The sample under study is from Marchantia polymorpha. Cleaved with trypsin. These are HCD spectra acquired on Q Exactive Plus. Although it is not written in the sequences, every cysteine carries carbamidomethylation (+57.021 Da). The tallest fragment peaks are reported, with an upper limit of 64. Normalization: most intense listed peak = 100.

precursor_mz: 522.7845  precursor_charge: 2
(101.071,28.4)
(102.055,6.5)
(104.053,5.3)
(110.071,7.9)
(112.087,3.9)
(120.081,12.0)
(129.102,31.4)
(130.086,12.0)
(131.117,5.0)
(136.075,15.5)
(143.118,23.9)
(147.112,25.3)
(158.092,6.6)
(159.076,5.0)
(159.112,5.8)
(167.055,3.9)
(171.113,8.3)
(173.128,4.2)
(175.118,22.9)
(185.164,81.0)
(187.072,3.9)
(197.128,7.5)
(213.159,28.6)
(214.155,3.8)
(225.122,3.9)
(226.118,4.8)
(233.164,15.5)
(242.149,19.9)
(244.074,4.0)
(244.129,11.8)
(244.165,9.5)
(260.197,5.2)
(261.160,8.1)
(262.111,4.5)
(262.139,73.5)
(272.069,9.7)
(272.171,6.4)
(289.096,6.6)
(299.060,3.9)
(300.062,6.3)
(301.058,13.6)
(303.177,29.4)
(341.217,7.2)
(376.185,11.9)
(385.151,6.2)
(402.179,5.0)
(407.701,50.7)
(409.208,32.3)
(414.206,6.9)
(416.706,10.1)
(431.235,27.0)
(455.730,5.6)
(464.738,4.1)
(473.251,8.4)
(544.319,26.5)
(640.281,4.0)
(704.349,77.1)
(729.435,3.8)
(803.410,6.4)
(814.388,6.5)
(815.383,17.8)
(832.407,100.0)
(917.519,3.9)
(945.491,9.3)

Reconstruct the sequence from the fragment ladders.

The precursor is at m/z 522.7845, its charge is 2+, and its neutral mass is 1043.554 Da.

y ladder from the C-terminus, baseline water + proton = 19.018:
y1 175.118: +156.100 = R
y(n) 303.177: +128.059 = possibly Q, or A + G
y(n) 431.235: +128.058 = Q
y(n) 544.319: +113.084 = L/I
y(n) 704.349: +160.030 = C(+57.02)
y(n) 832.407: +128.058 = Q
y(n) 945.491: +113.084 = L/I
The gap from the last y ion to the whole peptide (MH+) is 99.07, which corresponds to V

b series from the N-terminal end, starting value H+ (1.007):
b2 213.159: +212.152 = possibly L/I + V
b3 341.217: +128.058 = Q

What the steps support is VLQCLQ{128.059}R; they leave the rest open. Mass does not tell L from I, so L stands for either.

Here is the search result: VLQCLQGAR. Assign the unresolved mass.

128.059 = GA (calculated 128.059)
Whole peptide: calculated 1043.555 Da, measured 1043.554.

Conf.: 99%
What each peak is: y1 at 175.118, y3 at 303.177, y4 at 431.235, y5 at 544.319, y6 at 704.349, y7 at 832.407, y7++ at 416.706, y8 at 945.491, y8++ at 473.251, b2 at 213.159, b3 at 341.217, y1-NH3 at 158.092, y4-NH3 at 414.206, y7-NH3 at 815.383, y8-NH3++ at 464.738, a2 at 185.164, internal-LQ-CO at 214.155, internal-LQ at 242.149, internal-QC at 289.096, internal-LQC at 402.179, immonium Q at 101.071, immonium R-NH3 at 112.087